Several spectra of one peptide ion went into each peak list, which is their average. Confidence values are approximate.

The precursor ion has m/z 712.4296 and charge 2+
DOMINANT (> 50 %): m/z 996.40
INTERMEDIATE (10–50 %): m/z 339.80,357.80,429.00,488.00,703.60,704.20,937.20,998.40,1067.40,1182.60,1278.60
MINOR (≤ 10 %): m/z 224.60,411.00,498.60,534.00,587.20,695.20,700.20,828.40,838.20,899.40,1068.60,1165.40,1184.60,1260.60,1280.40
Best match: IKDAPAQIVEVLK
Conf.: high, 99%
Molecular formula: C65H114N16O19 | Monoisotopic mass: 1422.8446 Da | Explained intensity: 68%
Peak assignments:
- y4, 488.00
- y5 +V, 587.20
- y6 +I, 700.20
- y7 +Q, 828.40
- y8 +A, 899.40
- y9 +P, 996.40
- y9^2+, 498.60
- y10 +A, 1067.40
- y10^2+, 534.00
- y11 +D, 1182.60
- y11-NH3, 1165.40
- b3-NH3, 339.80
- b4-NH3, 411.00
- b12-NH3, 1260.60
- prec-H2O^2+, 703.60
- prec-NH3^2+, 704.20
- y10 isotope, 1068.60

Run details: The sample originates from Danio rerio. Peptides were fragmented with CID. Low-resolution MS/MS; allow 0.5 m/z on fragment masses.